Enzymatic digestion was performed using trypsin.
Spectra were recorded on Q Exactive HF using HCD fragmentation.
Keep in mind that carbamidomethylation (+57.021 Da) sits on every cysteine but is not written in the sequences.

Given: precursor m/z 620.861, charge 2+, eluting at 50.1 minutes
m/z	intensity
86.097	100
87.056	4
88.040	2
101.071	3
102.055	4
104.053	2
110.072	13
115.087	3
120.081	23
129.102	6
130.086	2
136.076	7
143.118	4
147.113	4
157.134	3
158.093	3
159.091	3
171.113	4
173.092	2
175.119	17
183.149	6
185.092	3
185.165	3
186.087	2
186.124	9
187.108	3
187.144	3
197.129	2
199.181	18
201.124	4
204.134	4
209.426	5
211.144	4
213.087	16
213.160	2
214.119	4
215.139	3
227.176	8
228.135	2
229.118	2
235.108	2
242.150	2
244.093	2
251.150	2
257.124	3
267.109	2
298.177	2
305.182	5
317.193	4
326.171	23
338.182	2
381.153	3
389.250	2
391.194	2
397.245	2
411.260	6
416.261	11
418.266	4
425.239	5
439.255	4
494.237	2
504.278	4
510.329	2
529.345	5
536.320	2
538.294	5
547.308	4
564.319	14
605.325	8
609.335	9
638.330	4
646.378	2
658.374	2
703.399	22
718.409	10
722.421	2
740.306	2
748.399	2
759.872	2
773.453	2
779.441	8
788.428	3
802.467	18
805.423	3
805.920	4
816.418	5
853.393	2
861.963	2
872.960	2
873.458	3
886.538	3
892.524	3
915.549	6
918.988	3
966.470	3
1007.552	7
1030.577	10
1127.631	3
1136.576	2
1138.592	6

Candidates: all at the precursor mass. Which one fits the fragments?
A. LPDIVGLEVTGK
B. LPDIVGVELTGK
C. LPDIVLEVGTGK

Choose B, LPDIVGVELTGK. b and y ions matched in the spectrum: 13 for A, 15 for B and 12 for C.

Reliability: confident
Peak annotations: 86.097 imm(L/I); 88.040 imm(D); 102.055 imm(E); 129.102 y1-H2O+; 130.086 y1-NH3+; 147.113 y1+; 183.149 a2+; 186.124 y2-H2O+; 187.108 y2-NH3+; 204.134 y2+; 211.144 b2+; 298.177 a3+; 305.182 y3+; 326.171 b3+; 411.260 a4+; 418.266 y4+; 425.239 int(PDIV); 439.255 b4+; 547.308 y5+; 564.319 y11++; 646.378 y6+; 703.399 y7+; 802.467 y8+; 915.549 y9+; 1030.577 y10+; 1127.631 y11+
Further peaks fit a co-eluting peptide: ILLNEHMDIGLATVYR (3+), giving 175.119 y1+; 227.176 b2+; 338.182 y2+; 538.294 y4+; 609.335 y5+; 722.421 y6+; 779.441 y7+; 892.524 y8+; 966.470 b8+; 1007.552 y9+; 1136.576 b10+; 1138.592 y10+